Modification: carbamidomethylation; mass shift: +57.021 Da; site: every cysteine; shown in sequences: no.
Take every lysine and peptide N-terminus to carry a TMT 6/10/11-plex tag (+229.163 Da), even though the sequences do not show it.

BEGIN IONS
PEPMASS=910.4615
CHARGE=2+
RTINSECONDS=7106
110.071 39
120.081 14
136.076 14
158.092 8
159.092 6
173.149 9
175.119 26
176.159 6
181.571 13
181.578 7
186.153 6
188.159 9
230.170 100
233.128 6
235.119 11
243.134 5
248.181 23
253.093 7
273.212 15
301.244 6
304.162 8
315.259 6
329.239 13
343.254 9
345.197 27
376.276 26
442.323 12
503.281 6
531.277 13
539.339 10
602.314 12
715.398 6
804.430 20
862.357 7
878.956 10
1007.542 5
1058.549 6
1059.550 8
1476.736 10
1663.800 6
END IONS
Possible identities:
- DWALNSAAVVMEER (prob. 99%)
Precursor error: -2.9 ppm
Explained intensity: 41%
Cleavages seen: 7 of 13
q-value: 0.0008
Protein match: Centrosomal protein of 170 kDa (Cep170, Q6A065)
Position in protein: 544-557
Species: Mus musculus
Neutral mass: 1818.908 Da
Order not fixed by the main ion series: N5-A8, V9-E12
Interpreted peaks: 158.09: y1-NH3, 159.09: imm(W), 175.12: y1, 230.17: whole tag, 304.16: y2, 345.20: b1, 503.28: a2, 531.28: b2, 602.31: b3, 715.40: b4, 1058.55: b8, 1059.55: b8 isotope

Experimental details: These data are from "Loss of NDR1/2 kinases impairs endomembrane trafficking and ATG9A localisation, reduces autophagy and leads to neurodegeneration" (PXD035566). This sample is of Mus musculus origin. The sample: strain: C57BL/6J background; material: hippocampus; time: postnatal day 20; extract: total proteome (phospho-enrichment flow-through), high-pH reversed-phase fraction; tmt mix: 5 control and 5 Ndr1/2 double knockout hippocampi; fraction: high-pH fraction 4. The digest was prepared with trypsin. Tandem mass spectra were obtained on Orbitrap Eclipse by means of HCD fragmentation.